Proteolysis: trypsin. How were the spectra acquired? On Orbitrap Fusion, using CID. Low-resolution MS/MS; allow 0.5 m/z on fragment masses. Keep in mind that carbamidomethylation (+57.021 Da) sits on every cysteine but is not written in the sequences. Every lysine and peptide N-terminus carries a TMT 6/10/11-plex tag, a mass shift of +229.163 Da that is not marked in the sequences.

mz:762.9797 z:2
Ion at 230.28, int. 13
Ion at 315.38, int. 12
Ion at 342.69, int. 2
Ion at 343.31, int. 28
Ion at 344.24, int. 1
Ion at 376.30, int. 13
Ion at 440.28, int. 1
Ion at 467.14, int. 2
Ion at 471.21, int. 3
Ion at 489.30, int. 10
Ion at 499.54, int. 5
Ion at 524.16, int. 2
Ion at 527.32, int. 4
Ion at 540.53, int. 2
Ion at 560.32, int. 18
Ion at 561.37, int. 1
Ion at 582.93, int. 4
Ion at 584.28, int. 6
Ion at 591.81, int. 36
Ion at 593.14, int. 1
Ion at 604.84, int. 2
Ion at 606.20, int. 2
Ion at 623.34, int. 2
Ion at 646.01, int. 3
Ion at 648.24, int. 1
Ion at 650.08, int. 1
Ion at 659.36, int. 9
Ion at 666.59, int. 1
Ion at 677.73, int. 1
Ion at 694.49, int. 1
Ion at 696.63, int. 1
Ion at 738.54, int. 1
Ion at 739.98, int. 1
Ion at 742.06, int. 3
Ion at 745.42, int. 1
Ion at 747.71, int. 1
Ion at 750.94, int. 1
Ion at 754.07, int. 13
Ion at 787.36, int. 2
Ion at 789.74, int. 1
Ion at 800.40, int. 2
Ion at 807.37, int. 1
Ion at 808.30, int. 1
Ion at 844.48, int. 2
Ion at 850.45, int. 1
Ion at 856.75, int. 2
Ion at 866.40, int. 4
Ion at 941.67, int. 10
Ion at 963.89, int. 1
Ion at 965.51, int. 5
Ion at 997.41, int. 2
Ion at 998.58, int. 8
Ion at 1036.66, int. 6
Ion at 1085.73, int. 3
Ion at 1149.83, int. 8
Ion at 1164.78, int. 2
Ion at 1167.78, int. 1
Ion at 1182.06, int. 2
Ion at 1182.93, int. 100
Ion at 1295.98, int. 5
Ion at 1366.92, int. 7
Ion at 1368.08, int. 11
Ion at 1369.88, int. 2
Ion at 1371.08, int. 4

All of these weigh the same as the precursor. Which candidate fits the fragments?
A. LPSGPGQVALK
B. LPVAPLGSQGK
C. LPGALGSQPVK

Answer: A
Matched b and y ions per candidate: 22 for A, 9 for B and 10 for C.

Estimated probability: 99%
Explained peaks: y10 (1182.93), y10(2+) (591.81), b1 (343.31), y3 (560.32), precursor-H2O(2+) (754.07), y1 (376.30), a1 (315.38), y2 (489.30), y7 (941.67), y4 (659.36), b10 (1149.83), y8 (998.58), b9 (1036.66), b4 (584.28), b8 (965.51), y10-H2O(2+) (582.93), b7 (866.40), b3 (527.32), y9 (1085.73), y3 M+1 (561.37)